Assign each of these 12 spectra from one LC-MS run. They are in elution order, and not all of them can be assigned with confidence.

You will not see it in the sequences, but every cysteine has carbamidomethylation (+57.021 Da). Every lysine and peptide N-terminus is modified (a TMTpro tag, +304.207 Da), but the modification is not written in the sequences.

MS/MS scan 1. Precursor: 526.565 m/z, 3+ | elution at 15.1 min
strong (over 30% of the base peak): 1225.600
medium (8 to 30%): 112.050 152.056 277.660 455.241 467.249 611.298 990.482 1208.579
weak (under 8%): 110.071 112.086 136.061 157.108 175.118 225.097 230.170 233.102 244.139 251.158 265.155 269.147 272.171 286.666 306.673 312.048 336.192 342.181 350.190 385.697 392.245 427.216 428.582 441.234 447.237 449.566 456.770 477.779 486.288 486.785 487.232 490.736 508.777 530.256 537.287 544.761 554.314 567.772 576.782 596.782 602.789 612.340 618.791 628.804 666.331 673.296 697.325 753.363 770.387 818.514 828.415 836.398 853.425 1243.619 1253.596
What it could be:
1. SHT(ph)SEGPRS(ph)R | 0.95
Protein: Protein NDRG1 (Ndrg1, Q62433); Position in protein: 344-353
Fragment assignments:
110.071 → H immonium
112.086 → R-NH3 immonium
157.108 → y1-H2O
175.118 → y1
244.139 → y2-H3PO4
265.155 → b2²⁺
277.660 → y5-H3PO4²⁺
306.673 → b3-H3PO4²⁺
342.181 → y6-H3PO4²⁺
350.190 → b4-H3PO4²⁺
385.697 → y7-H3PO4²⁺
392.245 → b1
554.314 → y5-H3PO4
612.340 → b3-H3PO4
618.791 → b8²⁺
770.387 → y7-H3PO4
828.415 → b5-H3PO4

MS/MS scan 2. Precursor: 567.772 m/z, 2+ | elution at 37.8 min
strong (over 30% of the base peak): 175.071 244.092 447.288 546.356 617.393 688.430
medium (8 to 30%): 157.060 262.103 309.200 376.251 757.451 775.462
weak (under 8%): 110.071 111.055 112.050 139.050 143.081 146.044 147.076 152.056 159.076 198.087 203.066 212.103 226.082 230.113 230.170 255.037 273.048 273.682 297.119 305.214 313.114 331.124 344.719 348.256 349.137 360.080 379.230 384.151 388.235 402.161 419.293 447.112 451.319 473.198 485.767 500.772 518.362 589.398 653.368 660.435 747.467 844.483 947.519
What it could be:
1. AAVAASSS(ph)S | 0.70
2. AAVAASSSS(ph) | 0.30
Fragment assignments (top candidate):
143.081 → internal-AA
159.076 → internal-AS
175.071 → y2-H3PO4
212.103 → internal-AAS-H2O
230.113 → internal-AAS
255.037 → y2-H2O
262.103 → y3-H3PO4
273.048 → y2
305.214 → cleaved tag
348.256 → a1
349.137 → y4-H3PO4
360.080 → y3
376.251 → b1
419.293 → a2
447.112 → y4
447.288 → b2
518.362 → a3
546.356 → b3
589.398 → a4
617.393 → b4
660.435 → a5
688.430 → b5
747.467 → a6
757.451 → b6-H2O
775.462 → b6
844.483 → b7-H2O

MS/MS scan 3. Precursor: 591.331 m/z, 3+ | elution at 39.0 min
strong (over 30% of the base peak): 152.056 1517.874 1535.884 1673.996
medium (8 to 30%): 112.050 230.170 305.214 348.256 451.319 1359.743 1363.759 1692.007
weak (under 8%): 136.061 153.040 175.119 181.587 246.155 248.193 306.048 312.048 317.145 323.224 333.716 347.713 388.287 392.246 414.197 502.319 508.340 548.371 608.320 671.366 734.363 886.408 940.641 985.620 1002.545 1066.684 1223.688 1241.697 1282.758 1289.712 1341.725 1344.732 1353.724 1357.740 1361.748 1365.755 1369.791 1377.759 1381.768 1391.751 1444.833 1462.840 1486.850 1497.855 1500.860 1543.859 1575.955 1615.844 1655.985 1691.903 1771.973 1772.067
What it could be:
1. SSEGS(ph)GKK | 0.90
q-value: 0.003
Fragment assignments:
305.214 → cleaved tag
392.246 → b1
451.319 → y1
608.320 → b3
734.363 → b5-H3PO4
940.641 → y3
1066.684 → y5-H3PO4
1223.688 → b7-H3PO4
1282.758 → y7-H3PO4
1771.973 → parent

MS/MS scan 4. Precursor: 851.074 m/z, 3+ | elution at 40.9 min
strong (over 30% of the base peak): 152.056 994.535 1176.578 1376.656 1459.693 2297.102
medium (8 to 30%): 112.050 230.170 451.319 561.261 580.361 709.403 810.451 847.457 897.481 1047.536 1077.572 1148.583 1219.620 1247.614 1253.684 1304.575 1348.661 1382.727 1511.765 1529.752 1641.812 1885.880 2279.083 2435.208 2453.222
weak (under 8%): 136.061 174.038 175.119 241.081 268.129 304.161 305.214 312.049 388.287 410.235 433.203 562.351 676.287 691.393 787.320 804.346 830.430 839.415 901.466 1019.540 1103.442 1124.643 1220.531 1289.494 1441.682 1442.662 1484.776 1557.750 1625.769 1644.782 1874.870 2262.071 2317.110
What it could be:
1. REQEAEEAET(ph)PSTEEK | 0.99
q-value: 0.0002; Protein: m7GpppX diphosphatase (Dcps, Q9DAR7); Position in protein: 12-27
Fragment assignments:
305.214 → cleaved tag
451.319 → y1
562.351 → y2-H2O
580.361 → y2
691.393 → y3-H2O
709.403 → y3
810.451 → y4
830.430 → b4-NH3
847.457 → b4
897.481 → y5
901.466 → b5-NH3
994.535 → y6
1019.540 → a6
1047.536 → b6
1077.572 → y7-H3PO4
1148.583 → a7
1176.578 → b7
1219.620 → a8
1247.614 → b8
1348.661 → a9
1376.656 → b9
1459.693 → b10-H3PO4

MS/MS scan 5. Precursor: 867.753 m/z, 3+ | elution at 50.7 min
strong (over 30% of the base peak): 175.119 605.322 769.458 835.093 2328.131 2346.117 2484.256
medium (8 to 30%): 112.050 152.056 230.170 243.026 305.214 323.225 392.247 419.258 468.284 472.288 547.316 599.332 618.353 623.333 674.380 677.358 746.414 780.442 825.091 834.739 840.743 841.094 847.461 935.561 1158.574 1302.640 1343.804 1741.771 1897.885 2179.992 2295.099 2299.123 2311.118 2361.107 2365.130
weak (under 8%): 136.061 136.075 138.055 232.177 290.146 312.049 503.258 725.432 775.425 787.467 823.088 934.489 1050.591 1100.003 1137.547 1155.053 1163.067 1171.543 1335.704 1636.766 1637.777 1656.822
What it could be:
1. NQAQTSSESS(ph)FDKNVDR | 0.50
2. NQAQTSSES(ph)SFDKNVDR | 0.45
Protein: ATPase family AAA domain-containing protein 2 (Atad2, G3X963); Position in protein: 78-94
Fragment assignments (top candidate):
175.119 → y1
290.146 → y2
305.214 → cleaved tag
419.258 → b1
468.284 → y5²⁺
503.258 → y4
547.316 → b2
599.332 → y7²⁺
618.353 → b3
677.358 → y9-H3PO4²⁺
746.414 → b4
835.093 → parent-H3PO4³⁺
847.461 → b5
934.489 → b6
935.561 → y5
1050.591 → y6
1656.822 → y12-H3PO4
2295.099 → b15-NH3

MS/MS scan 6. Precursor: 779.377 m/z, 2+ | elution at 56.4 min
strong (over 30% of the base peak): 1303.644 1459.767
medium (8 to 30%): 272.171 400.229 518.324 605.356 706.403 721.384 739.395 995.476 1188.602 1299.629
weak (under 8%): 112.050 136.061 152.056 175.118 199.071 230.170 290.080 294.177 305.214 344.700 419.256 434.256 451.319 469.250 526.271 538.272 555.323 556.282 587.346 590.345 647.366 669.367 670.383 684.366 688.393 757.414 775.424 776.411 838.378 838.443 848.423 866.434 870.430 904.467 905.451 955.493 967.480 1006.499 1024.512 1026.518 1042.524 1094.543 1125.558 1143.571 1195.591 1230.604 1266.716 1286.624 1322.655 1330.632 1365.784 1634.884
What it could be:
1. EGVGEETLS(ph)PR | 0.90
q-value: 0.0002; Protein: Cingulin-like protein 1 (Cgnl1, Q6AW69); Position in protein: 244-254
Fragment assignments:
175.118 → y1
272.171 → y2
305.214 → cleaved tag
434.256 → b1
555.323 → y5-H3PO4
590.345 → b3
647.366 → b4
684.366 → y6-H3PO4
776.411 → b5
870.430 → y8-H3PO4
905.451 → b6
1006.499 → b7
1026.518 → y10-H3PO4
1188.602 → b9-H3PO4

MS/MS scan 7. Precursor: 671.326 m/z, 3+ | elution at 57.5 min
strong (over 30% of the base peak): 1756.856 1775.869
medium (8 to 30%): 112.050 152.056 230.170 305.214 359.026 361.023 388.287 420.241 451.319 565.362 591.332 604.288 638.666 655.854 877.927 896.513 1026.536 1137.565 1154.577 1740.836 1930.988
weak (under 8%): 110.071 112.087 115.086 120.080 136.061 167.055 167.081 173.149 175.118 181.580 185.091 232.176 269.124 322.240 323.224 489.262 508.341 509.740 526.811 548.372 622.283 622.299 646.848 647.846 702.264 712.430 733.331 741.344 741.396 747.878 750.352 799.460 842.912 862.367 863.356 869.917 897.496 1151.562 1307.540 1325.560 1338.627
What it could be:
1. DS(ph)DEERPSFGGK | 0.99
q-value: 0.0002; Protein: Tuftelin-interacting protein 11 (Tfip11, Q9ERA6); Position in protein: 59-70
Fragment assignments:
112.087 → R-NH3 immonium
120.080 → F immonium
305.214 → cleaved tag
420.241 → b1
451.319 → y1
489.262 → b2-H3PO4
508.341 → y2
509.740 → b6-H3PO4²⁺
526.811 → y7²⁺
565.362 → y3
591.332 → y8²⁺
604.288 → b3-H3PO4
638.666 → parent-H3PO4³⁺
646.848 → y9-H2O²⁺
655.854 → y9²⁺
702.264 → b3
712.430 → y4
733.331 → b4-H3PO4
747.878 → y11-H3PO4²⁺
799.460 → y5
862.367 → b5-H3PO4
896.513 → y6

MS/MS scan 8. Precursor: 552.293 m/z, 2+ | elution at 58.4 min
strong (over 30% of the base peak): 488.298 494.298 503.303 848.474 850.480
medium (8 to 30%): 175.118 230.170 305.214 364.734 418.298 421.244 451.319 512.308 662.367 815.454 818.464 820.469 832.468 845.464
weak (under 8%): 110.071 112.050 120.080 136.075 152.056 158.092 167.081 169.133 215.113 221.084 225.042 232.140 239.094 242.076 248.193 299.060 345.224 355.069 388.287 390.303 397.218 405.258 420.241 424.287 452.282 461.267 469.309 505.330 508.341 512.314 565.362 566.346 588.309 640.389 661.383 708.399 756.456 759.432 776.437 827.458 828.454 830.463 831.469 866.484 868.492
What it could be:
1. LSS(ph)SLGR | 0.30
2. ISS(ph)SLGR | 0.30
3. LSSS(ph)LGR | 0.30
Fragment assignments (top candidate):
158.092 → y1-NH3
175.118 → y1
215.113 → y2-NH3
232.140 → y2
305.214 → cleaved tag
345.224 → y3
390.303 → a1
418.298 → b1
503.303 → parent-H3PO4²⁺
505.330 → b2
588.309 → y6-H3PO4
661.383 → b4-H3PO4

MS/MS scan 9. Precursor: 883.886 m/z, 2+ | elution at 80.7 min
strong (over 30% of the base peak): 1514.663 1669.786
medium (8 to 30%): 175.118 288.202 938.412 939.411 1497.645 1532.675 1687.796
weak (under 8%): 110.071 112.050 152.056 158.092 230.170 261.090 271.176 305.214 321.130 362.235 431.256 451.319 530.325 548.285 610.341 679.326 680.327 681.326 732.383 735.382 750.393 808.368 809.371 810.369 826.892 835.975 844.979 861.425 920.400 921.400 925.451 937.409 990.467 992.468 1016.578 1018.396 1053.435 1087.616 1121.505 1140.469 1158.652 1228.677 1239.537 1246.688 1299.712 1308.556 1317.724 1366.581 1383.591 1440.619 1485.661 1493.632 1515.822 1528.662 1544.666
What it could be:
1. GS(ph)VSDEEMMELR | 0.95
Protein: Plastin-2 (Lcp1, Q61233); Position in protein: 4-15
Fragment assignments:
158.092 → y1-NH3
175.118 → y1
271.176 → y2-NH3
288.202 → y2
305.214 → cleaved tag
362.235 → b1
431.256 → b2-H3PO4
530.325 → b3-H3PO4
548.285 → y4
679.326 → y5
732.383 → b5-H3PO4
808.368 → y6
861.425 → b6-H3PO4
937.409 → y7
990.467 → b7-H3PO4
1121.505 → b8-H3PO4

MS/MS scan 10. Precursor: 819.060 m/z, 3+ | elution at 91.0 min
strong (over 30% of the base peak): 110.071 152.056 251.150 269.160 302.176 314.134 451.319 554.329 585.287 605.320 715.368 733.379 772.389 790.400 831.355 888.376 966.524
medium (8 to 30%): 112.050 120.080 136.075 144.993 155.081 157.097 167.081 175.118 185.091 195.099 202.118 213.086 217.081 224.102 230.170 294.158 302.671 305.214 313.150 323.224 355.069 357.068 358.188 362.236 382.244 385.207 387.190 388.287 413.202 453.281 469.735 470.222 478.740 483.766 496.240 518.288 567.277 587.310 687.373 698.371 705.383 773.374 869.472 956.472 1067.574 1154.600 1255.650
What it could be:
1. GSS(ph)SQGPSQTSTPTDVTAIHL | 0.50
2. GS(ph)SSQGPSQTSTPTDVTAIHL | 0.30
3. GSSS(ph)QGPSQTSTPTDVTAIHL | 0.20
Protein: G1/S-specific cyclin-D3 (Ccnd3, P30282); Position in protein: 272-292
Fragment assignments (top candidate):
110.071 → H immonium
251.150 → y2-H2O
269.160 → y2
305.214 → cleaved tag
313.150 → internal-PSQ
314.134 → internal-PTD
362.236 → b1
382.244 → y3
387.190 → internal-TSTP
413.202 → internal-PTDV
453.281 → y4
483.766 → y9²⁺
518.288 → b3-H3PO4
554.329 → y5
585.287 → internal-PTDVTA
605.320 → b4-H3PO4
733.379 → b5-H3PO4
790.400 → b6-H3PO4
831.355 → b5
869.472 → y8
888.376 → b6
966.524 → y9
1067.574 → y10
1154.600 → y11
1255.650 → y12

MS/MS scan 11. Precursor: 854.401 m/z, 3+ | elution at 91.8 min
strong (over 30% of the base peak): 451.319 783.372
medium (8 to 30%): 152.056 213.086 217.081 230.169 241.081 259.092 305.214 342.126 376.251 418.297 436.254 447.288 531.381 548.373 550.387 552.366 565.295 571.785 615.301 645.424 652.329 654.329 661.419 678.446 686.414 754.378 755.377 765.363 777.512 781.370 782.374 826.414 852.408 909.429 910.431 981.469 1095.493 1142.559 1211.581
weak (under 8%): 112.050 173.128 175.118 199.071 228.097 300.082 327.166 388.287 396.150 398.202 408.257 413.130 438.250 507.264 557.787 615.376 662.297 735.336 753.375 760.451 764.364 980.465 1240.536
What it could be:
1. IINDS(ph)DS(ph)ESEETVQVK | 0.65
2. IINDS(ph)DSES(ph)EETVQVK | 0.15
3. IINDSDS(ph)ES(ph)EETVQVK | 0.05
4. IINDS(ph)DSESEET(ph)VQVK | 0.05
Protein: Replication factor C subunit 1 (Rfc1, G3UWX1); Position in protein: 64-79
Fragment assignments (top candidate):
305.214 → cleaved tag
418.297 → b1
451.319 → y1
531.381 → b2
550.387 → y2
645.424 → b3
661.419 → y3-NH3
678.446 → y3
760.451 → b4
777.512 → y4
910.431 → b5-NH3
1240.536 → b8-H3PO4

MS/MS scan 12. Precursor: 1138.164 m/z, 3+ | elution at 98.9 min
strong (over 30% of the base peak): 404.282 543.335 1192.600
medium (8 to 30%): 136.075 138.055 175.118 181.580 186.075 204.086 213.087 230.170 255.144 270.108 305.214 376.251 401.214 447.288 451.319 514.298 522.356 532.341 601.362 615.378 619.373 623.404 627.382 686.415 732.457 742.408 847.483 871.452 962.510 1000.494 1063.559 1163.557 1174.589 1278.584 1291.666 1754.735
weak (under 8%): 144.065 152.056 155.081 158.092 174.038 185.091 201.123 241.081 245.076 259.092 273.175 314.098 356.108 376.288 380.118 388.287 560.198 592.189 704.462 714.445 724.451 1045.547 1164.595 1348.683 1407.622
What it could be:
1. VQSIDDTEVGPDYS(ph)DEDYEEDIIEPR | 0.98
Protein: C2 domain-containing protein 3 (C2cd3, Q52KB6); Position in protein: 2026-2051
Fragment assignments:
136.075 → Y immonium
155.081 → internal-GP
158.092 → y1-NH3
175.118 → y1
185.091 → internal-PD-CO
201.123 → internal-SI
213.087 → internal-PD
241.081 → internal-EE-H2O
245.076 → internal-DE
255.144 → y2-NH3
259.092 → internal-EE
270.108 → internal-GPD
305.214 → cleaved tag
376.288 → a1
401.214 → y3
404.282 → b1
514.298 → y4
532.341 → b2
601.362 → b3-H2O
619.373 → b3
627.382 → y5
704.462 → a4
714.445 → b4-H2O
732.457 → b4
742.408 → y6
847.483 → b5
871.452 → y7
962.510 → b6
1000.494 → y8
1045.547 → b7-H2O
1063.559 → b7
1163.557 → y9
1174.589 → b8-H2O
1192.600 → b8
1278.584 → y10
1291.666 → b9
1348.683 → b10
1407.622 → y11
1754.735 → y14-H3PO4

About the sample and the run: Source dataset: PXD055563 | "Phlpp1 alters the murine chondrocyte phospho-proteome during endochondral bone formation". Source organism: Mus musculus. Experimental condition: material: chondrocytes; extract: phosphopeptide enriched (Fe-NTA); fraction: 01. Digestion: trypsin. The instrument used was Orbitrap Fusion Lumos.